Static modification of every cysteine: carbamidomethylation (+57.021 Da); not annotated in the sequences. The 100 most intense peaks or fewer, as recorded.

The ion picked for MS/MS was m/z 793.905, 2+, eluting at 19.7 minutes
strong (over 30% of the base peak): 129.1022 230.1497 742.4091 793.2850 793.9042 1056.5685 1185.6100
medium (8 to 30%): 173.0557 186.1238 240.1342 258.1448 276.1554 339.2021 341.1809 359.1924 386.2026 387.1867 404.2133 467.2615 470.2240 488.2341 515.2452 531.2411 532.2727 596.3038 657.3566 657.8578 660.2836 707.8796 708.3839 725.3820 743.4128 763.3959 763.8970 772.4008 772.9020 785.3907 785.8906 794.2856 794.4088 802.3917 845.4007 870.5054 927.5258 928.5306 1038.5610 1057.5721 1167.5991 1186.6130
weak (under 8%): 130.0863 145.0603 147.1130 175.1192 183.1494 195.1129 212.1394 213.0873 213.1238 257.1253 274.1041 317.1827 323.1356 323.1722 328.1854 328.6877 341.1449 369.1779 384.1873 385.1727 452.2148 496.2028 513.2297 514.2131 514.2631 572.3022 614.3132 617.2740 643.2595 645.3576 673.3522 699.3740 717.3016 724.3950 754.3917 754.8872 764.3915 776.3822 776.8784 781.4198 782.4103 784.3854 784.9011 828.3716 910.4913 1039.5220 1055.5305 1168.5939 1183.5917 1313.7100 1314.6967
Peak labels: 147.1130 y1, 276.1554 y2, 404.2133 y3, 532.2727 y4, 645.3576 y5, 742.4091 y6, 870.5054 y7, 927.5258 y8, 1056.5685 y9, 1185.6100 y10, 1313.7100 y11, 657.3566 y11²⁺, 707.8796 y12²⁺, 173.0557 b1, 274.1041 b2, 531.2411 b4, 660.2836 b5, 717.3016 b6, 845.4007 b7, 1055.5305 b9, 1183.5917 b10, 129.1022 y1-H2O, 130.0863 y1-NH3, 258.1448 y2-H2O, 386.2026 y3-H2O, 387.1867 y3-NH3, 514.2631 y4-H2O, 515.2452 y4-NH3, 724.3950 y6-H2O, 725.3820 y6-NH3, 910.4913 y8-NH3, 1038.5610 y9-H2O, 1167.5991 y10-H2O, 699.3740 y12-NH3²⁺, 384.1873 b3-H2O, 385.1727 b3-NH3, 513.2297 b4-H2O, 514.2131 b4-NH3, 643.2595 b5-NH3, 828.3716 b7-NH3, 145.0603 a1, 784.9011 p-H2O²⁺, 785.3907 p-NH3²⁺, 793.9042 p²⁺, 186.1238 GK internal, 212.1394 TK-H2O internal, 230.1497 TK internal, 257.1253 QQ internal, 339.2021 PLQ internal, 341.1809 TKE-H2O internal, 359.1924 TKE internal, 467.2615 PLQQ internal, 488.2341 TKEE internal, 596.3038 PLQQE internal, 657.8578 y11²⁺ 13C, 708.3839 y12²⁺ 13C, 743.4128 y6 13C, 785.8906 p-NH3²⁺ 13C, 794.4088 p²⁺ 13C, 928.5306 y8 13C, 1057.5721 y9 13C, 1168.5939 y10-H2O 13C, 1186.6130 y10 13C
Proposed sequence: (carb)-ETKEEGKPLQQEK (99%)
Modified residues: carbamylation on the N-terminus
Calculated mass: 1585.7948 Da
Protein match: Neurofilament medium polypeptide (NEFM, P07197)
Protein's organism: Homo sapiens
Measured neutral mass: 1585.795 Da
Order taken from the database: none

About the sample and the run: Taxonomy: Homo sapiens. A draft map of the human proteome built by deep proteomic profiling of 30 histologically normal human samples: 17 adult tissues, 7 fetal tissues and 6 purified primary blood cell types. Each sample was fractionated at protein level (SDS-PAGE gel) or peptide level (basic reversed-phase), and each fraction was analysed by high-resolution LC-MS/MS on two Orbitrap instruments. Conditions of this sample: clinical group: histologically normal; time: adult; material: spinal cord; extract: basic reversed-phase peptide fractionation; method: basic reversed-phase fractionation, LTQ Orbitrap Elite; fraction: 08. Proteins were proteolysed with trypsin. The technique used to fragment the peptides was HCD.